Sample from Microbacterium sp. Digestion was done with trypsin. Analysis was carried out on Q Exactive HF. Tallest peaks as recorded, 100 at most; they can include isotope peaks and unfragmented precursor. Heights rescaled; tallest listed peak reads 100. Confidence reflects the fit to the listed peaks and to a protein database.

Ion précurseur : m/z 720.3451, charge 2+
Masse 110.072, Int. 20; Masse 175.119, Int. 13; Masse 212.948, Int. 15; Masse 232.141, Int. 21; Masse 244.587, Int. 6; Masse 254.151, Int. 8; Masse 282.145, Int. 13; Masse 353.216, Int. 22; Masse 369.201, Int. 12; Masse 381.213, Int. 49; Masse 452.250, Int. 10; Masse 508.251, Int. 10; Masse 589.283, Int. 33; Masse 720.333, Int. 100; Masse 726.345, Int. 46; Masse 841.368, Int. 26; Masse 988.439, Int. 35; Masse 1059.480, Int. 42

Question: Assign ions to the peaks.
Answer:
ion	m/z
y1	175.12
y2	232.14
y3	369.20
y5	589.28
y6	726.35
y7	841.37
y8	988.44
y9	1059.48
b3	282.15
b4	381.21
b5	452.25
a3	254.15
a4	353.22
imm H	110.07

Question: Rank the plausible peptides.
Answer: (-17.03)-QAVVAFDHGYHGR - 99%